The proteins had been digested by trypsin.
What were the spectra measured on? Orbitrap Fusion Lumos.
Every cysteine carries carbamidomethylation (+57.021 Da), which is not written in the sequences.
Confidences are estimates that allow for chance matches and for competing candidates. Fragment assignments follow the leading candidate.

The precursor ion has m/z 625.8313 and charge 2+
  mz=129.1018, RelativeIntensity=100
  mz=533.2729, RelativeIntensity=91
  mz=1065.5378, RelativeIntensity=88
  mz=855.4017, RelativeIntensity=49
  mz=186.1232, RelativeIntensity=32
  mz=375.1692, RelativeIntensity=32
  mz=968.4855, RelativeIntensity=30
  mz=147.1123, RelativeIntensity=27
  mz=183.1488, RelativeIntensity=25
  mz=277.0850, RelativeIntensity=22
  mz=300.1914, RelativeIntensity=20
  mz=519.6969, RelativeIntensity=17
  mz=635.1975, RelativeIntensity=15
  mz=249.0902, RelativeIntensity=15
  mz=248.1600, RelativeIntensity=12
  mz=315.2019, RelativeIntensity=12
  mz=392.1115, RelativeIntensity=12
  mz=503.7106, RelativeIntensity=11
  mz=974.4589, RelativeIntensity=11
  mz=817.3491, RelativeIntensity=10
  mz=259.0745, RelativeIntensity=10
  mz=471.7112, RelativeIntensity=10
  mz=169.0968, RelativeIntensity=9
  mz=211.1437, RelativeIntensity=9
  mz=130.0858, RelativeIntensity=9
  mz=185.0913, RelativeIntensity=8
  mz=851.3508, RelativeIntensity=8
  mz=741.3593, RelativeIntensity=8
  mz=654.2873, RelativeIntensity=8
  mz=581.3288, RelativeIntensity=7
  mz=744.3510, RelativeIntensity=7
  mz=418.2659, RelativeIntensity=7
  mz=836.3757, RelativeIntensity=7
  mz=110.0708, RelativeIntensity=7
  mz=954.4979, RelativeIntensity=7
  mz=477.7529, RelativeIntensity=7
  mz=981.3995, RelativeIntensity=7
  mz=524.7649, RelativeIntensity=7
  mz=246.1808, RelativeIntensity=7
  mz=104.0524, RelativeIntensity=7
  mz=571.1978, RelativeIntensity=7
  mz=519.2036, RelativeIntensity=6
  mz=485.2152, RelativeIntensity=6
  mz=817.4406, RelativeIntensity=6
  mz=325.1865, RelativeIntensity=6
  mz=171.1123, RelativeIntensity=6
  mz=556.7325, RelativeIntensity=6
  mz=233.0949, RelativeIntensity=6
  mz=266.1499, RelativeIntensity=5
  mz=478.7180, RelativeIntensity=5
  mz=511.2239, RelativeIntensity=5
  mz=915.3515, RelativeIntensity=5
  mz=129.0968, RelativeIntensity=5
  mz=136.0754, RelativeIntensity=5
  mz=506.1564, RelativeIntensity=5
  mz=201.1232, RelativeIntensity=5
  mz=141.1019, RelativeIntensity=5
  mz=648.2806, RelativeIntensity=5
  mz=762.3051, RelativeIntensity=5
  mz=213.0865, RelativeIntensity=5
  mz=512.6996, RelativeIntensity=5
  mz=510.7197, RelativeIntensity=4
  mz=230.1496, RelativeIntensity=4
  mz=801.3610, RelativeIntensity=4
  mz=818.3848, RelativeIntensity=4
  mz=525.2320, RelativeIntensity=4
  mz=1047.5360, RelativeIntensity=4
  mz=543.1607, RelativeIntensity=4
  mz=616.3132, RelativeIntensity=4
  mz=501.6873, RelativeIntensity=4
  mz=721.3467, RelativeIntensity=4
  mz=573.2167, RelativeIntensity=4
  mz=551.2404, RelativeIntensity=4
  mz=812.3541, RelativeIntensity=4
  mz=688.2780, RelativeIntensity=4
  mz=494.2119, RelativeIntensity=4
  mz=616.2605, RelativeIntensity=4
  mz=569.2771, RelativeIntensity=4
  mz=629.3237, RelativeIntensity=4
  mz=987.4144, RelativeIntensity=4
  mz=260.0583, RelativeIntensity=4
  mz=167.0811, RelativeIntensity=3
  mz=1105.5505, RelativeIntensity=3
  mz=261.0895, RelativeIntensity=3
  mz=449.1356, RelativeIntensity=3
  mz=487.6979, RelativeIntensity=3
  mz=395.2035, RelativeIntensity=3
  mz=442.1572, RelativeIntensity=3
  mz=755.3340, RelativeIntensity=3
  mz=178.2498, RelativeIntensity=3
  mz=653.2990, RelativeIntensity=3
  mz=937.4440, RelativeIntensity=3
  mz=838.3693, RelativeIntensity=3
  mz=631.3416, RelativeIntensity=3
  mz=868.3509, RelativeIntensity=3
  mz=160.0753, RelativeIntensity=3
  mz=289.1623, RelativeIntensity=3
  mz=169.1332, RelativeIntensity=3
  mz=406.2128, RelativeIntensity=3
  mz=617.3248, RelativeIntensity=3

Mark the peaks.
147.1123: y1, 248.1600: y2, 418.2659: y4, 581.3288: y5, 741.3593: y6, 855.4017: y7, 968.4855: y8, 1065.5378: y9, 533.2729: y9(2+), 186.1232: b2, 129.1018: y1-H2O, 130.0858: y1-NH3, 230.1496: y2-H2O, 838.3693: y7-NH3, 1047.5360: y9-H2O, 524.7649: y9-NH3(2+), 169.0968: b2-NH3, 266.1499: b3-NH3, 325.1865: internal PLN, 485.2152: internal PLNC, 648.2806: internal PLNCY, 136.0754: imm Y

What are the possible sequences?
GKPLNCYGLTK - 99%